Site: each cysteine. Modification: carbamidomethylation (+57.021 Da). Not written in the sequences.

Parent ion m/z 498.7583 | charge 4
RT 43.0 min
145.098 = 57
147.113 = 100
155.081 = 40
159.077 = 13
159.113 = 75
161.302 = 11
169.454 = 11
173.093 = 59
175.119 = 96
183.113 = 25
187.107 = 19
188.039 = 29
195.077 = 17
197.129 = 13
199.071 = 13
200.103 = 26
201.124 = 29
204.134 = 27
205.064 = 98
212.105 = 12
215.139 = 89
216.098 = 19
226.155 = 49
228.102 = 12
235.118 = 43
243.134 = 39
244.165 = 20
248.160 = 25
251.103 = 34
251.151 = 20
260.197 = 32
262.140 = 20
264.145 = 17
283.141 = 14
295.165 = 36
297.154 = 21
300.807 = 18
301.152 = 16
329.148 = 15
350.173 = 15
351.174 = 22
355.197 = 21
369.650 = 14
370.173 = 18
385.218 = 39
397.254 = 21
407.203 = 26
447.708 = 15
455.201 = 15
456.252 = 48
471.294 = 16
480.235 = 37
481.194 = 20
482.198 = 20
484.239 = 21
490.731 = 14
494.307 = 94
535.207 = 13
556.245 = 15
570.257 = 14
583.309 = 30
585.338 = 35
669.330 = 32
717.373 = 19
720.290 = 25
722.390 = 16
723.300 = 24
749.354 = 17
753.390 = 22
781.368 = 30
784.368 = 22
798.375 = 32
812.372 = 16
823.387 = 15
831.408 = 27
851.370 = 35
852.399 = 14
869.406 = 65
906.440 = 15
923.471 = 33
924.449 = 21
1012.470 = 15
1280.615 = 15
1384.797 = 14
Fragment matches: 147.113 (y(1) +K); 260.197 (y(2) +L); 397.254 (y(3) +H); 494.307 (y(4) +P); 722.390 (y(6) +NN); 923.471 (y(8) +SN); 1280.615 (y(11) +EEV); 753.390 (y(13)++ +PK); 173.093 (b(2) +AT); 301.152 (b(3) +Q); 798.375 (b(15)++); 906.440 (y(8)-NH3); 155.081 (b(2)-H2O); 283.141 (b(3)-H2O); 370.173 (b(4)-H2O); 145.098 (a(2)); 355.197 (internal PKE); 484.239 (internal PKEE); 583.309 (internal PKEEV)
Proposed peptide: ATQSVPKEEVSNNNPHLK (99%)
Chemical formula: C84H138N26O30
Mass error: -1.6 ppm
Bonds covered: 10 of 17
Protein match: GrpE protein homolog 1, mitochondrial (Grpel1, P97576)
Residues the ladder does not order: A1-T2, S4-V5, P6-K7, E8-V10, S11-N12

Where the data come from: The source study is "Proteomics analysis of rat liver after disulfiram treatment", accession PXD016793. The sample was taken from Rattus norvegicus. Recorded for this sample: strain: Sprague-Dawley; material: liver; treatment: none (standard diet alone); dose: 0 mg/kg body weight; medium: standard diet; time: 12 weeks. The digestion used trypsin. Spectra from Q Exactive, fragmentation method HCD.